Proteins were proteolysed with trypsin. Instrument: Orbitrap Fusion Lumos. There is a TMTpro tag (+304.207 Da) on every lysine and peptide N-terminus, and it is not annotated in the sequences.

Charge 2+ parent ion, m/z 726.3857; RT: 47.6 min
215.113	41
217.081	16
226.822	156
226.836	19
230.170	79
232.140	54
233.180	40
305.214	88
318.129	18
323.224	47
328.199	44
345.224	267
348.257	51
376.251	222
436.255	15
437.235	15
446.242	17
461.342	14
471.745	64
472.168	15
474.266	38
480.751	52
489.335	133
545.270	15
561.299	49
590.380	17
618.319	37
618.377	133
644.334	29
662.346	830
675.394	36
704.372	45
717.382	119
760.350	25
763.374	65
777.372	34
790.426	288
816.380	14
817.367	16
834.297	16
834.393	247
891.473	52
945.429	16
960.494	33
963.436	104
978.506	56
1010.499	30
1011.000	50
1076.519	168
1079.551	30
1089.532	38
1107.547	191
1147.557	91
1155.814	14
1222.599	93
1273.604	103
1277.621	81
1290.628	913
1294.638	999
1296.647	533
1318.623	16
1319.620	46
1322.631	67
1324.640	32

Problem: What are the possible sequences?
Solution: ALEGDTSEIGR - 0.99

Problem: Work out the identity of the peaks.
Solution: 662.35 y6, 790.43 b5, 345.22 y3, 834.39 y8, 376.25 b1, 1107.55 b8, 1076.52 y10, 618.38 b3, 489.34 b2, 717.38 precursor-H2O^2+, 963.44 y9, 305.21 tag ion, 978.51 b7, 232.14 y2, 891.47 b6, 348.26 a1, 561.30 y5, 328.20 y3-NH3, 215.11 y2-NH3, 474.27 y4, 1089.53 b8-H2O, 675.39 b4, 777.37 y7, 960.49 b7-H2O, 1079.55 a8, 644.33 y6-H2O, 760.35 y7-NH3, 318.13 internal TSE, 590.38 a3, 817.37 y8-NH3, 945.43 y9-H2O, 217.08 internal DT, 461.34 a2, 816.38 y8-H2O